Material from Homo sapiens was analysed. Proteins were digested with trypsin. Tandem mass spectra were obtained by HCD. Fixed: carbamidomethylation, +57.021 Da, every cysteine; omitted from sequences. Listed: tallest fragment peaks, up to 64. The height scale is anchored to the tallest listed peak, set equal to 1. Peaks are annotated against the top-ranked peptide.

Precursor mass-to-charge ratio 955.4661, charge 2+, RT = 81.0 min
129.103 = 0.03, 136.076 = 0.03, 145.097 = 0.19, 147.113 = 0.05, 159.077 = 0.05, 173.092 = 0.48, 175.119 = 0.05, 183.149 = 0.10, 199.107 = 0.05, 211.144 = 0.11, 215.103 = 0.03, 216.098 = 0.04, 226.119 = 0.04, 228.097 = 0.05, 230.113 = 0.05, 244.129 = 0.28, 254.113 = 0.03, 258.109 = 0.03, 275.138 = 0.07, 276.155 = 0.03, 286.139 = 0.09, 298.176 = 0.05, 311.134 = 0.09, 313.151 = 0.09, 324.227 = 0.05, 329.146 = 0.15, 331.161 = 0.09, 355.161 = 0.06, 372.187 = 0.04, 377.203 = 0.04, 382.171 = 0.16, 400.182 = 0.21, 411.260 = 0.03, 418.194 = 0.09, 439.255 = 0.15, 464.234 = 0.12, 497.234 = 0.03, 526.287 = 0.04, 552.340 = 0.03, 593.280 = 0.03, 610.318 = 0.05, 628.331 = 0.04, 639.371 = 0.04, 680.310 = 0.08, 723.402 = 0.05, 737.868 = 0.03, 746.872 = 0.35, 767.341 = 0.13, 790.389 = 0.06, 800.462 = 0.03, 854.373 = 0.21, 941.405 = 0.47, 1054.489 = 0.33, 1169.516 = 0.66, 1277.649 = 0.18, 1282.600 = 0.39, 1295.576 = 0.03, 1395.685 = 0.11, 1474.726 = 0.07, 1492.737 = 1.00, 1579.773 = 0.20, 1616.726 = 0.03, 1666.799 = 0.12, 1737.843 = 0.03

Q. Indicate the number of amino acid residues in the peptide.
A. 19 residues in total.

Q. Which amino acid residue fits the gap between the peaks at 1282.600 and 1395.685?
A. Gap 113.085: leucine or isoleucine (L/I), residue mass 113.084.

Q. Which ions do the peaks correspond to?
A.
- 147.113: y1 +K
- 276.155: y2 +E
- 377.203: y3 +T
- 464.234: y4 +S
- 593.280: y5 +E
- 680.310: y6 +S
- 767.341: y7 +S
- 854.373: y8 +S
- 941.405: y9 +S
- 1054.489: y10 +L
- 1169.516: y11 +D
- 1282.600: y12 +L
- 1395.685: y13 +L
- 1492.737: y14 +P
- 746.872: y14++
- 1579.773: y15 +S
- 790.389: y15++
- 1666.799: y16 +S
- 1737.843: y17 +A
- 173.092: b2 +TA
- 244.129: b3 +A
- 331.161: b4 +S
- 418.194: b5 +S
- 628.331: b7 +PL
- 129.103: y1-H2O
- 1474.726: y14-H2O
- 737.868: y14-H2O++
- 226.119: b3-H2O
- 313.151: b4-H2O
- 400.182: b5-H2O
- 497.234: b6-H2O
- 610.318: b7-H2O
- 723.402: b8-H2O
- 145.097: a2
- 159.077: int AS
- 183.149: int PL-CO
- 211.144: int PL
- 230.113: int AAS
- 298.176: int SPL
- 324.227: int PLL
- 411.260: int SPLL
- 439.255: int PLLD
- 552.340: int PLLDL
- 639.371: int PLLDLS

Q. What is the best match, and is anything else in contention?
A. TAASSPLLDLSSSSESTEK (near certain)

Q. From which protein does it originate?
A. Protein HEG homolog 1 (HEG1, Q9ULI3), residues 293 to 311.